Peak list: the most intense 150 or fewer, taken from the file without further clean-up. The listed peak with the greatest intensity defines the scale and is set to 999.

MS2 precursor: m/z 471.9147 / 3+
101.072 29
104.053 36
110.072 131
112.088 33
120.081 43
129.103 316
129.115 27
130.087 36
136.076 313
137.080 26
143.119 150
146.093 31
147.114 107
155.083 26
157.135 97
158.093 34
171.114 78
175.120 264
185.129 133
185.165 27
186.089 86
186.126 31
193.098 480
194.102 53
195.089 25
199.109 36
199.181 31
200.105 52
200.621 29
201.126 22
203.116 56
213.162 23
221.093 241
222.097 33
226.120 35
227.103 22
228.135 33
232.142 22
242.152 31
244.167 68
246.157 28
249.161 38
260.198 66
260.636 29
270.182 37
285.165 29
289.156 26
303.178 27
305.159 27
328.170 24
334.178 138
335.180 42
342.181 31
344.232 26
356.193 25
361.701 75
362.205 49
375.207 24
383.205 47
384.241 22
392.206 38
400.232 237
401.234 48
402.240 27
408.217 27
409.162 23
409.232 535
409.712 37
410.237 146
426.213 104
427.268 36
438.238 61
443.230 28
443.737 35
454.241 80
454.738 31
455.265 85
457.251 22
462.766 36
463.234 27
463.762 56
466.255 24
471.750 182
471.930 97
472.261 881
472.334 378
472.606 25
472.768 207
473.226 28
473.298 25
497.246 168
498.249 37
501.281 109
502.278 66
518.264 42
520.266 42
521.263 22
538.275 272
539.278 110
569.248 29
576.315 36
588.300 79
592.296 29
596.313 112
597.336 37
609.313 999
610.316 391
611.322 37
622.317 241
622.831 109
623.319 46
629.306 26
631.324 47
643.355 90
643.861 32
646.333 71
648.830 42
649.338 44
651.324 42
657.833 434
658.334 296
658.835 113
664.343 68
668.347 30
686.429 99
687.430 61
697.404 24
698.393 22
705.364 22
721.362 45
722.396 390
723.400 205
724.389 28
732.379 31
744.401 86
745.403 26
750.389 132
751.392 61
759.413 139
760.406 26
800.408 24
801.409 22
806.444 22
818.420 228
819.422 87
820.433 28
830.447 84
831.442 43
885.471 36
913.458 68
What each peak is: 175.120 (y1); 303.178 (y2); 400.232 (y3); 200.621 (y3++); 501.281 (y4); 664.343 (y5); 721.362 (y6); 818.420 (y7); 409.712 (y7++); 622.317 (y11++); 657.833 (y12++); 171.114 (b2); 228.135 (b3); 384.241 (b4); 596.313 (b6); 750.389 (b8); 913.458 (b9); 158.093 (y1-NH3); 285.165 (y2-H2O); 383.205 (y3-NH3); 646.333 (y5-H2O); 800.408 (y7-H2O); 648.830 (y12-H2O++); 232.142 (b5-H2O++); 732.379 (b8-H2O); 143.119 (a2); 722.396 (a8); 426.213 (int. GRPD); 101.072 (immonium Q); 112.088 (immonium R-NH3); 129.115 (immonium R); 136.076 (immonium Y); 137.080 (immonium Y isotope); 401.234 (y3 isotope); 402.240 (y3 2nd isotope); 649.338 (y12-H2O++ isotope); 658.334 (y12++ isotope); 658.835 (y12++ 2nd isotope); 723.400 (a8 isotope); 751.392 (b8 isotope); 801.409 (y7-H2O isotope); 819.422 (y7 isotope); 820.433 (y7 2nd isotope)
Leading candidate: VAGRPDPGYTPQR - very high
Monoisotopic mass: 1412.7161 Da
Error: +4.4 ppm
Explained intensity: 32%
Backbone bonds with an ion: 11 of 12
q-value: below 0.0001
Source protein: Dihydrouridine synthase family protein (DVU_0054, Q72G09)
Organism: Nitratidesulfovibrio vulgaris
Neutral mass: 1412.722 Da
Residues whose order the peaks leave open: P5-D6

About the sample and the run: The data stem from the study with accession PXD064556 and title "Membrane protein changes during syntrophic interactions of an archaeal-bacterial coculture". Organisms in this study: Nitratidesulfovibrio vulgaris str. Hildenborough and Methanococcus maripaludis S2. The sample: material: whole cells; medium: CCMA medium, anaerobic, 37 °C; time: stationary phase. The proteins were cleaved with trypsin. The peptide ions were fragmented by HCD; the mass spectrometer was Orbitrap Exploris 480.